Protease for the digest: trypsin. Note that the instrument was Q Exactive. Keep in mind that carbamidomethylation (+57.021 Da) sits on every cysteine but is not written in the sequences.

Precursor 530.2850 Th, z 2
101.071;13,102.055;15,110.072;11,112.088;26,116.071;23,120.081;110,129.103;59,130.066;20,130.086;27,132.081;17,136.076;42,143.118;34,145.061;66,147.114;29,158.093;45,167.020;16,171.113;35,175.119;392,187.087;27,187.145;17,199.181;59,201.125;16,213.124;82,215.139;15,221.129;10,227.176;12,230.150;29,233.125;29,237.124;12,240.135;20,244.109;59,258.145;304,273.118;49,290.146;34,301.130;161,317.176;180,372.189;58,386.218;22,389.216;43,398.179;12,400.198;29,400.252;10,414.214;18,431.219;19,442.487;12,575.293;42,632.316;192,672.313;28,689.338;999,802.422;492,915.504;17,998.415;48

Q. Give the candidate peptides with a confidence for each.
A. SGLLGGWVDR
How sure: secure, 99%

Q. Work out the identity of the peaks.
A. 689.34 y(6) | 802.42 y(7) | 175.12 y(1) | 258.15 b(3) | 632.32 y(5) | 301.13 internal GGW | 145.06 b(2) | 199.18 internal LL-CO | 244.11 internal GW | 372.19 y(3)-NH3 | 273.12 y(2)-NH3 | 158.09 y(1)-NH3 | 389.22 y(3) | 575.29 y(4) | 171.11 internal GL | 290.15 y(2) | 143.12 internal GL-CO | 230.15 a(3) | 400.20 internal GGWV | 672.31 y(6)-NH3 | 112.09 Imm-R-NH3 | 240.14 b(3)-H2O | 414.21 internal LGGW | 915.50 y(8) | 227.18 internal LL

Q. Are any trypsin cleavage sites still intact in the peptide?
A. Missed cleavages: none.

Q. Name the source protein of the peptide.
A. Oligopeptidase F (pepF, A0A0B7GXV6, Treponema phagedenis), residues 350 to 359.

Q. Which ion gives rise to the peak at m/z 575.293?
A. The ion observed at m/z 575.293 is y(4). It represents the last 4 residues (WVDR), charge 1+.